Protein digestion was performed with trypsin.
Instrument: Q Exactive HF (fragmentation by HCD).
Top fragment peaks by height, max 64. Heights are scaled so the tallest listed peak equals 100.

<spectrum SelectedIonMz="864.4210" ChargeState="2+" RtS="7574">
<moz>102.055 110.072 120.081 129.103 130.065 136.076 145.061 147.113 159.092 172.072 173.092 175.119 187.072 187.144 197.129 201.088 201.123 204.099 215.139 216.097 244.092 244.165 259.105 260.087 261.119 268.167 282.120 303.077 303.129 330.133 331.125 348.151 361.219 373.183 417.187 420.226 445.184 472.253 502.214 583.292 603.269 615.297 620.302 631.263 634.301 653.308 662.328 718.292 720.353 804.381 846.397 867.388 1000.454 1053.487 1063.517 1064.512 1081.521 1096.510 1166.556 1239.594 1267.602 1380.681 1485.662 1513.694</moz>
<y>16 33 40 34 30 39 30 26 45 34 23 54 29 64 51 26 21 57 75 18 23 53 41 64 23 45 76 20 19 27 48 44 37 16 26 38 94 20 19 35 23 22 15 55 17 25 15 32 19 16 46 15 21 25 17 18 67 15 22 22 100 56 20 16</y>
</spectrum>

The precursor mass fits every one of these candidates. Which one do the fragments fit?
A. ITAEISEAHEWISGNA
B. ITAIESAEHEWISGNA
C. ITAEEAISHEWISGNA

Candidate C. b and y ions matched to peaks: 9 for A, 9 for B and 11 for C.

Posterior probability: 99%
Annotation:
Imm-E 102.055
Imm-H 110.072
int SG 145.061
Imm-W 159.092
int GN 172.072
int TA 173.092
y2-NH3 187.072
a2 187.144
b2-H2O 197.129
int AE 201.088
int IS 201.123
y2 204.099
b2 215.139
y3-NH3 244.092
int SGN 259.105
y3 261.119
b3-H2O 268.167
y4-NH3 331.125
y4 348.151
b6 615.297
b11^2+ 634.301
y9 1000.454
b10-H2O 1063.517
b10-H2O 13C 1064.512
b10 1081.521
y10-NH3 1096.510
y11-H2O 1166.556
a11 1239.594
b11 1267.602
b12 1380.681
y14 1513.694